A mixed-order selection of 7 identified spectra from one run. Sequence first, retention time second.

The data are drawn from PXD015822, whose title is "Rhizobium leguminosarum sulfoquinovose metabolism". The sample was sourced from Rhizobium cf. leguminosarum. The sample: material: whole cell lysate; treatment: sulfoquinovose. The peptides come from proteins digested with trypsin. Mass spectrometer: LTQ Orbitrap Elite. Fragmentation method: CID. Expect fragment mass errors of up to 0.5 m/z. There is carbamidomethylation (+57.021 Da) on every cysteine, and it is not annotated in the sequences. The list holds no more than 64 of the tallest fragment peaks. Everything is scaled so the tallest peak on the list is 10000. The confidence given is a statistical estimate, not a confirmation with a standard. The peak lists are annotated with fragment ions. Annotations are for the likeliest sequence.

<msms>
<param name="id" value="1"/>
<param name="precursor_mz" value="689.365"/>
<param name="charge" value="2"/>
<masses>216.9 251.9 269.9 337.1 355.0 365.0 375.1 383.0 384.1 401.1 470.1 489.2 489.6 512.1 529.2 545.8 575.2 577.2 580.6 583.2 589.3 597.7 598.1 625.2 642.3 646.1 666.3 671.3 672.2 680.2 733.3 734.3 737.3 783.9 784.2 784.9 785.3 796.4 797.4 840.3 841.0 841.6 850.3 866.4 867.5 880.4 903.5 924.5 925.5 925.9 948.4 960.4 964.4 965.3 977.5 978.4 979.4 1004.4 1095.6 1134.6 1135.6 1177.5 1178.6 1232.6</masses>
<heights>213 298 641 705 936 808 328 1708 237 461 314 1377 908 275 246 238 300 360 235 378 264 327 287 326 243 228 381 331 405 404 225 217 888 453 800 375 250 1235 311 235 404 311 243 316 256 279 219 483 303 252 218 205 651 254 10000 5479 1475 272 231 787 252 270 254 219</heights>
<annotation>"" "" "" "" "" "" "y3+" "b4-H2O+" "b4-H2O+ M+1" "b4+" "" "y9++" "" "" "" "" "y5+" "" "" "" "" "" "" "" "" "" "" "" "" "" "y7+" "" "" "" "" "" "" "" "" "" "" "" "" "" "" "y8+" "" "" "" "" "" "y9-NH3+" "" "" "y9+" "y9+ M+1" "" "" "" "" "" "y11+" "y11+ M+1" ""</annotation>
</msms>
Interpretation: EASIPFSASLLDK
Confidence: 99%
Lower-ranked matches: none in contention
RT: 78.0 min

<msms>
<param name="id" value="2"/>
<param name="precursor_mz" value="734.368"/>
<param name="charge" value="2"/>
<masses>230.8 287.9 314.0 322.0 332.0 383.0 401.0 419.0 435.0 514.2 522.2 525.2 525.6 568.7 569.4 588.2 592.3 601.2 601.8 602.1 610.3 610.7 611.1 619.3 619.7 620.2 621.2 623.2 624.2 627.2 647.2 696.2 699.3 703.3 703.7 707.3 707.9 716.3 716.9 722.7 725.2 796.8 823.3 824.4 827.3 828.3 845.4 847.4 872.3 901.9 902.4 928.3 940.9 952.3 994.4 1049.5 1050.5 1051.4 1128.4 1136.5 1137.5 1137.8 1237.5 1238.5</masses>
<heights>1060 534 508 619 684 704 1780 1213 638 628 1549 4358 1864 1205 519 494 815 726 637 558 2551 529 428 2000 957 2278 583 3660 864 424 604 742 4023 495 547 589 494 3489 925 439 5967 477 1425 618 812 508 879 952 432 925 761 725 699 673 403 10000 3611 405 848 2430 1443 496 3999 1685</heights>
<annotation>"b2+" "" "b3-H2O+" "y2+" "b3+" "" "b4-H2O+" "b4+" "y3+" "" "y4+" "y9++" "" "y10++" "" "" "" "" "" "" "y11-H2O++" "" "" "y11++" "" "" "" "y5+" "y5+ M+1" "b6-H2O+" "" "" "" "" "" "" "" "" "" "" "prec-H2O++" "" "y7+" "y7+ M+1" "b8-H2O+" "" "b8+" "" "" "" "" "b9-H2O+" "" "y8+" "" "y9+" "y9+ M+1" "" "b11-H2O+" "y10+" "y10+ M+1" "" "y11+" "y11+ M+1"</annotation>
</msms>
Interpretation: TETSPESITSLFR
Confidence: 99%
Lower-ranked matches: none in contention
RT: 75.7 min

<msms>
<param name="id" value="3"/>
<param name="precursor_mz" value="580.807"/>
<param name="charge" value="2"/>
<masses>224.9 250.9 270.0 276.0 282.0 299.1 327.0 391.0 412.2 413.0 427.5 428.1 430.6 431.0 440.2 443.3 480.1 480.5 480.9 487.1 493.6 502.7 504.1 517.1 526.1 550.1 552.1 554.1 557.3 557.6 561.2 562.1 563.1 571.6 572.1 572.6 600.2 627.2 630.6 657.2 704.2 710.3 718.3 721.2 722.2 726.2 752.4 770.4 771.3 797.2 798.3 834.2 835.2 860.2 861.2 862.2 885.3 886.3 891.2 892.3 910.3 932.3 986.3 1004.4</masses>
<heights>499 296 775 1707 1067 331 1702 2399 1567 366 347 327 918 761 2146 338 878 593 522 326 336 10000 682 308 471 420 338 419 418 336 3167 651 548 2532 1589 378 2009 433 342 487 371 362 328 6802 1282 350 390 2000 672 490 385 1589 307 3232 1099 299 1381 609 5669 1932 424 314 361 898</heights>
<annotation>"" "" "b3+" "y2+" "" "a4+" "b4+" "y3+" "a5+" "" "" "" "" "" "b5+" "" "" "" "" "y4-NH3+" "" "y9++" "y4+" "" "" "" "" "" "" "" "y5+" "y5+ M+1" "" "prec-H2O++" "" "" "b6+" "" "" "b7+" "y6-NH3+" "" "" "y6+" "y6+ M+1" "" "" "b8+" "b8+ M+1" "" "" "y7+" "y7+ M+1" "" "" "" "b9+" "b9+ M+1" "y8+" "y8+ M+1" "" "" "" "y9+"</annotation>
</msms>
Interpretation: GVIGLCGIDTR
Confidence: 99%
Lower-ranked matches: none in contention
RT: 57.3 min

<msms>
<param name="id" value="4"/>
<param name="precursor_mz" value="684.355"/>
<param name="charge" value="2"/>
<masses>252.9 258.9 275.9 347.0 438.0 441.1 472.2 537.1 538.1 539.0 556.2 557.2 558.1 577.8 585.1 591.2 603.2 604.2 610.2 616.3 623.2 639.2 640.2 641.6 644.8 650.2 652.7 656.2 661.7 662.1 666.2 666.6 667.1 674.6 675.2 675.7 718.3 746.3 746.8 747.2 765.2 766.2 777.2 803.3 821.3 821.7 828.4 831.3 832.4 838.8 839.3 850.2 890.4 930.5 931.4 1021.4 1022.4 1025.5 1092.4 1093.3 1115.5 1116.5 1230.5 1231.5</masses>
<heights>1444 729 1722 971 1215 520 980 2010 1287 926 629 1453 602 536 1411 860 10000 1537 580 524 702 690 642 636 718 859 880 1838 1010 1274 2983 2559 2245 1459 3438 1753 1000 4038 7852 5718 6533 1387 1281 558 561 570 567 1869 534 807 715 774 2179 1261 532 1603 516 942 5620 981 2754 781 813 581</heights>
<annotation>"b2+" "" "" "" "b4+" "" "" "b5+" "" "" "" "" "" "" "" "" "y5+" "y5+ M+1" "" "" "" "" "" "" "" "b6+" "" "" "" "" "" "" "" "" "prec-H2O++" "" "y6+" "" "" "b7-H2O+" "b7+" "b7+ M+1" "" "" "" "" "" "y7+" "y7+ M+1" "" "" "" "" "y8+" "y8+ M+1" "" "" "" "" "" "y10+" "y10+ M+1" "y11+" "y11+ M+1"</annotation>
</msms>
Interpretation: HDGQVLDPLFAR
Confidence: 99%
Lower-ranked matches: none in contention
RT: 57.4 min

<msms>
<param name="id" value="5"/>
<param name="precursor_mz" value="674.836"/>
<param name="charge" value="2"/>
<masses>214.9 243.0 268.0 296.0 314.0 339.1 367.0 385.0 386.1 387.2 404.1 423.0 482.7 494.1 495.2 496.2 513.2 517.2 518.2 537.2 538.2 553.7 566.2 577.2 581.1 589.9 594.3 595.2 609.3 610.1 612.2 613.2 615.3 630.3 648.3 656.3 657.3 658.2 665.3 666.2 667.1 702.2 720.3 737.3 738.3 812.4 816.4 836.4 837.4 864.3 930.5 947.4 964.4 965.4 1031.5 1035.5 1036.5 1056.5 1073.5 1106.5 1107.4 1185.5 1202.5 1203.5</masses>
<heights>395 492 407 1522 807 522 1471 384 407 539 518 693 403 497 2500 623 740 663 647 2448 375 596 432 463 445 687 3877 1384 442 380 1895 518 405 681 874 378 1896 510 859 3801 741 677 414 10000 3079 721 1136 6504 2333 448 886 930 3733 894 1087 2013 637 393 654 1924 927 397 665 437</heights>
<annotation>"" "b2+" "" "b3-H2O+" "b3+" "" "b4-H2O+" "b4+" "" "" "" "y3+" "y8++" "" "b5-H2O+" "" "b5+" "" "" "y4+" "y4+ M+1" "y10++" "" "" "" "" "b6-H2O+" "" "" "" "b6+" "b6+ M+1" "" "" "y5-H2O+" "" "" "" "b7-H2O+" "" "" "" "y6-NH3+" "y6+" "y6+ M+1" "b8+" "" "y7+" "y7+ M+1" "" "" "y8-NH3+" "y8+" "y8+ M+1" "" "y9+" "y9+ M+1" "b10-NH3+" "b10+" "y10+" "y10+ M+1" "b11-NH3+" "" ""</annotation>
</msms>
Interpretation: ELAAQVAENFEK
Confidence: 90%
Lower-ranked matches: none in contention
RT: 54.9 min

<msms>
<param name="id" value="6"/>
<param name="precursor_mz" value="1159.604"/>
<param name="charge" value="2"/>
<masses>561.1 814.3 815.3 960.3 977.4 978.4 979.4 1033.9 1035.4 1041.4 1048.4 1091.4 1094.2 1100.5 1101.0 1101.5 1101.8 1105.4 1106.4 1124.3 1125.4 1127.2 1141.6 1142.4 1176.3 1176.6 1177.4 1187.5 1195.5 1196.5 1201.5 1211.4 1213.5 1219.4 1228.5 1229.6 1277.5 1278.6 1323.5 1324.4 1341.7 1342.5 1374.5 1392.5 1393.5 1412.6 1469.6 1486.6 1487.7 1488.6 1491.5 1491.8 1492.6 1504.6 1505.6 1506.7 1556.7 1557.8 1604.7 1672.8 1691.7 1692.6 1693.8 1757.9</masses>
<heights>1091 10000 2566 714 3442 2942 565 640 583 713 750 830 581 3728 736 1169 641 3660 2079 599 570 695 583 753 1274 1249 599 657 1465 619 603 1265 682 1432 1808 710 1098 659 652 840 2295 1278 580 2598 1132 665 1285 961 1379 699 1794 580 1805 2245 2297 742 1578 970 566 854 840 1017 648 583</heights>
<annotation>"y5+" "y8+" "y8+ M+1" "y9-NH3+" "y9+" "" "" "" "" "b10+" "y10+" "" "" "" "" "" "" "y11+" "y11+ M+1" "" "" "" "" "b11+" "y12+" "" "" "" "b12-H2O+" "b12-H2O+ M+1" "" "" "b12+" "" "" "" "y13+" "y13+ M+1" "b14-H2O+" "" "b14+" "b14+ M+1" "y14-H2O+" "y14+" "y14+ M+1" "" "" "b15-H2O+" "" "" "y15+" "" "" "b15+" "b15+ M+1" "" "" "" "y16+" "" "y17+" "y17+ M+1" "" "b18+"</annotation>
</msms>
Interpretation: FGLPVISLVDTAGAYPGVGAEER
Confidence: 99%
Lower-ranked matches: none in contention
RT: 109.0 min

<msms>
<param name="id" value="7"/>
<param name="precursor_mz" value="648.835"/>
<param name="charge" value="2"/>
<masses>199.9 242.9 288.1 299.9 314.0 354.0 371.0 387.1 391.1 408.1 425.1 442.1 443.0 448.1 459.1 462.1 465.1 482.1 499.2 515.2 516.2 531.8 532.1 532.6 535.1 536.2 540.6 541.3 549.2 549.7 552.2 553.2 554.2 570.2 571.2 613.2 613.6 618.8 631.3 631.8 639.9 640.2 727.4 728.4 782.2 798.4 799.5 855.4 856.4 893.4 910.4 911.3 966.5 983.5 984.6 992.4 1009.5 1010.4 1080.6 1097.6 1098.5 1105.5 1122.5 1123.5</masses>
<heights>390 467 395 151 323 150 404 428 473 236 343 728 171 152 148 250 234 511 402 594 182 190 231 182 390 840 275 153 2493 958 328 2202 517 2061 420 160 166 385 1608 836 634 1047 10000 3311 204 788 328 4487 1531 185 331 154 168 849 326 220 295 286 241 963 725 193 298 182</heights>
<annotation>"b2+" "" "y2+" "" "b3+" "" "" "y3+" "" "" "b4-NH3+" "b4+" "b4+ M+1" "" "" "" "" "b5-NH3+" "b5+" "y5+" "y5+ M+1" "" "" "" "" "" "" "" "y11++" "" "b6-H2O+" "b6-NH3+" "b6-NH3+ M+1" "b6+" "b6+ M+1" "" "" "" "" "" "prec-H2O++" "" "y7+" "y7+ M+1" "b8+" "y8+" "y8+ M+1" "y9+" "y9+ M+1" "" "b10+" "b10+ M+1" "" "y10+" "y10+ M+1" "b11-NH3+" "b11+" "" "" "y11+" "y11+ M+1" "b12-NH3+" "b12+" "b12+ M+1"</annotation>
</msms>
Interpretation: AQNQGAPDGAVIR
Confidence: 99%
Lower-ranked matches: none in contention
RT: 24.5 min